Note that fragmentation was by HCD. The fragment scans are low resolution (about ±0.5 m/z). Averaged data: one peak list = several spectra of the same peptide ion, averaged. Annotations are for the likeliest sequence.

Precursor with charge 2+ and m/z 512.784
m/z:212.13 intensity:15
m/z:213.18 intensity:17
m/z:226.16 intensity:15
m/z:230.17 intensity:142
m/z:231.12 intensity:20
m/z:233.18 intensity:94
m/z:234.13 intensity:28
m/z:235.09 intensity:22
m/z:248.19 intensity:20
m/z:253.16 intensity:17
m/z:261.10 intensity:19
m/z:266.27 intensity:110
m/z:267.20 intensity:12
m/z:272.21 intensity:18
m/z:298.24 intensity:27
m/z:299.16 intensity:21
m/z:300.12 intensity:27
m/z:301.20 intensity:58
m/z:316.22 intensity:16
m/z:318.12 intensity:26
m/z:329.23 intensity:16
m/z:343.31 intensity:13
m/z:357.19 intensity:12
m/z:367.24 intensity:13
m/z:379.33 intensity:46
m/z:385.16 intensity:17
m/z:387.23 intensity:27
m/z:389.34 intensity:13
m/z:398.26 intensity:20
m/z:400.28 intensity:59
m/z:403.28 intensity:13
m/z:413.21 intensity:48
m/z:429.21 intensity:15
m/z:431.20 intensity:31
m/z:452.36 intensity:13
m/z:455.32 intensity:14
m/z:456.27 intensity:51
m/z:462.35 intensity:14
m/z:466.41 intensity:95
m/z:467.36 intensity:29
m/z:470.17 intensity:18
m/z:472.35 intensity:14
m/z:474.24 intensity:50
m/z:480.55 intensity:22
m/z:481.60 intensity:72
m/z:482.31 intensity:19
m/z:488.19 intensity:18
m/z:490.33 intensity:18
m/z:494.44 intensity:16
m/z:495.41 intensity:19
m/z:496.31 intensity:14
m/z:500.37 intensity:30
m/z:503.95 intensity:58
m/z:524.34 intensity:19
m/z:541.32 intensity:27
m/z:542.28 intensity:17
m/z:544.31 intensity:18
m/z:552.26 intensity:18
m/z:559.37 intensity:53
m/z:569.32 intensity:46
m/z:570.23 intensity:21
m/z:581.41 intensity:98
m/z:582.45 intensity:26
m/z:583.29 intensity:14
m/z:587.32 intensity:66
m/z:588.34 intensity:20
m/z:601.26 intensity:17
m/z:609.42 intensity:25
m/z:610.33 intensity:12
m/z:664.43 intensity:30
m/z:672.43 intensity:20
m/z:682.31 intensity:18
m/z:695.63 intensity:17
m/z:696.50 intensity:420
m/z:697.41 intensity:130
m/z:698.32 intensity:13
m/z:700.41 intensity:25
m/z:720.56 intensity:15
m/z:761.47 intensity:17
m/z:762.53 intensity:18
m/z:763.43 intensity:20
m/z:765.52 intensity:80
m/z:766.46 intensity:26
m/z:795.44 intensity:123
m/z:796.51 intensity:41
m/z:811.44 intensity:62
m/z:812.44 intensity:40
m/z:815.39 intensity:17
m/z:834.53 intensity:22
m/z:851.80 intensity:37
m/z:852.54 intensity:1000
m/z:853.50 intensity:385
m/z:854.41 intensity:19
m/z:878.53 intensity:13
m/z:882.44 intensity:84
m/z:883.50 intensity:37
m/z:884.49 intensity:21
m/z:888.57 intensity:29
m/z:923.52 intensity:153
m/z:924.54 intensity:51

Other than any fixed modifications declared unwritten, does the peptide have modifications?
Yes, specifically a heavy SILAC label on L9.

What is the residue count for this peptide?
Length: 10 residues.

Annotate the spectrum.
y8 852.54, y6 696.50, y8 isotope 853.50, y9 923.52, b3 230.17, y6 isotope 697.41, y7 795.44, y2 266.27, y5 581.41, y4 466.41, a4 301.20, b6 559.37, y9 isotope 924.54, y3 379.33, y7 isotope 796.51, y4 isotope 467.36, b6-H2O 541.32, y5 isotope 582.45, y8-H2O 834.53

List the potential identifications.
TAGVDDSIL(+6.02)K
Probability correct: 0.99

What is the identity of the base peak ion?
At m/z 852.54 the ion is y8, which denotes the last 8 residues (GVDDSILK), charge 1+.